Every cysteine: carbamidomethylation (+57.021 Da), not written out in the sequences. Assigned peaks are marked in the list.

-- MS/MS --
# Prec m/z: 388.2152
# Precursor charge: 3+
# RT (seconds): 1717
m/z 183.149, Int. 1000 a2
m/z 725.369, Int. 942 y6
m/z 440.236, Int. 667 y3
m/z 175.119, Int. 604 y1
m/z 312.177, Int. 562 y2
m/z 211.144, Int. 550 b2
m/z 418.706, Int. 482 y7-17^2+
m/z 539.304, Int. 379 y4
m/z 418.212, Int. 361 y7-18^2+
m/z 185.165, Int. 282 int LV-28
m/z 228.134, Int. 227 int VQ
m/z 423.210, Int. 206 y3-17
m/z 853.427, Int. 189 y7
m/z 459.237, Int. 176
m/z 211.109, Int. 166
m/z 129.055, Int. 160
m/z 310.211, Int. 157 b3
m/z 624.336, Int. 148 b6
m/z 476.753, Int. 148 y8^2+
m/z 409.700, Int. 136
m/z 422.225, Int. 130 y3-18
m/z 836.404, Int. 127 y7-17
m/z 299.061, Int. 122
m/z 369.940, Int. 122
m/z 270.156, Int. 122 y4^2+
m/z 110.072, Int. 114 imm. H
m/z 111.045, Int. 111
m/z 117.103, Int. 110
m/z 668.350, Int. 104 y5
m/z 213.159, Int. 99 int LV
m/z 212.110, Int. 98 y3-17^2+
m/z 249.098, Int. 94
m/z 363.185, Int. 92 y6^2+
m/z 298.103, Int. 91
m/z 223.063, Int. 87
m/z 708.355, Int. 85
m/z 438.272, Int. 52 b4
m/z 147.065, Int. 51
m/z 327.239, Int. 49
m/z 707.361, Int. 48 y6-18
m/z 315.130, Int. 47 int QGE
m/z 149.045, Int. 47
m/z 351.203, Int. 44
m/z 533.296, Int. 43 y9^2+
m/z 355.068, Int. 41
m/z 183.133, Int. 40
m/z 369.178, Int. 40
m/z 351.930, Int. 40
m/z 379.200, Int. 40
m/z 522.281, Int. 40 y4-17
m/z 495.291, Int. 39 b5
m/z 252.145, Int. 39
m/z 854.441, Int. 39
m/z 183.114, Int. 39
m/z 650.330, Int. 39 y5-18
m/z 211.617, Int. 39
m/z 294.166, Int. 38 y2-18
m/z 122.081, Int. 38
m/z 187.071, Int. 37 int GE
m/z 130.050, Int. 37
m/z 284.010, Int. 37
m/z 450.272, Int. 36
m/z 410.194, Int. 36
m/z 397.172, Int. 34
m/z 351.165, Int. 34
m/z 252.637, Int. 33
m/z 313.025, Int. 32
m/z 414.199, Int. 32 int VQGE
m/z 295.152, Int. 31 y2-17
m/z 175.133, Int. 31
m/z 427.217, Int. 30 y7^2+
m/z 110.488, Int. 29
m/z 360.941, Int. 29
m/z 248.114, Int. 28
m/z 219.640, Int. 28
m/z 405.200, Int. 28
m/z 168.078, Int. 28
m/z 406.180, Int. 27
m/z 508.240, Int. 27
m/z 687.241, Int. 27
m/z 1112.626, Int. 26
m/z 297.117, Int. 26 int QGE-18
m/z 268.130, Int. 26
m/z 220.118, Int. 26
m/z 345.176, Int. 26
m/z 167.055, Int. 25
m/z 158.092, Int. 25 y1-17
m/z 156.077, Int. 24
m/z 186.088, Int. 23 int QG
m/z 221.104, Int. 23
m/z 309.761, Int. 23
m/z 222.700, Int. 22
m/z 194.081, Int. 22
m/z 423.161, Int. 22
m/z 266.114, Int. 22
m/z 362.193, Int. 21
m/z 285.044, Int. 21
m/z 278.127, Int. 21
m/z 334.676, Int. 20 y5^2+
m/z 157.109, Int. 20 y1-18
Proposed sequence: PLVQGEVQHR
ID confidence: confident
Alternative assignments: none
PTMs: none; Calculated monoisotopic mass: 1161.6255 Da; Bonds covered: 9 of 9; From protein: EKC/KEOPS complex subunit GON7 (GON7, Q9BXV9); Position in protein: 50-59; Protein's organism: Homo sapiens; Residues whose order the peaks leave open: none

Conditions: Origin (species): Homo sapiens. Fragmentation method: HCD.